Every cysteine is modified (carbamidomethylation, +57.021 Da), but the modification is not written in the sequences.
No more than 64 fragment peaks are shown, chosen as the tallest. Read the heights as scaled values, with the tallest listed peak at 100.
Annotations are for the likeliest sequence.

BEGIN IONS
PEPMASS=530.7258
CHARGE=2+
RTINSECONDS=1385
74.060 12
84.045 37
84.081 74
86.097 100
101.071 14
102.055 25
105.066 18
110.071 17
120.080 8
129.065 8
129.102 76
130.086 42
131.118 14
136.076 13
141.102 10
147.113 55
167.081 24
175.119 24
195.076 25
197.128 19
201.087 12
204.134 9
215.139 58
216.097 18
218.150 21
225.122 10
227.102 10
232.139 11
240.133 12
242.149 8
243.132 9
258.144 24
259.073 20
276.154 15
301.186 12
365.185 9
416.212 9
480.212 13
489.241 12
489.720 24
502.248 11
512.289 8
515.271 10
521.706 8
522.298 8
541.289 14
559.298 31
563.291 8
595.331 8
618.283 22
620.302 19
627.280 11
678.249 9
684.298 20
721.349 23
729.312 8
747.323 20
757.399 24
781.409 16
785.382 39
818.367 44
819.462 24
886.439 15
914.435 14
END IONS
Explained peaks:
147.113 y1
218.150 y2
365.185 y3
480.212 y4
627.280 y5
684.298 y6
129.102 y1-H2O
130.086 y1-NH3
301.186 y3-CH4SO
416.212 y4-CH4SO
620.302 y6-CH4SO
721.349 y7-CH4SO
259.073 b2-NH3
678.249 b6-H2O
101.071 a1
74.060 imm(T)
84.045 imm(Q-NH3)
84.081 imm(K-NH3)
120.080 imm(F)
Assignment: QM[+15.9949]TGFDM[+15.9949]AK
How sure: 99%
Other possibilities: none close
Error: +0.5 ppm | Explained intensity: 36% | Bond coverage: 6 of 8 | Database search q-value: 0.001 | Organism: Mytilus edulis

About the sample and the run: Taxonomy: Mytilus edulis. Recorded for this sample: material: digestive gland mitochondria; extract: phosphoprotein enrichment; treatment: hypoxia-reoxygenation (10 min anoxia, 15 min reoxygenation). Enzyme: trypsin. MS used: Q Exactive.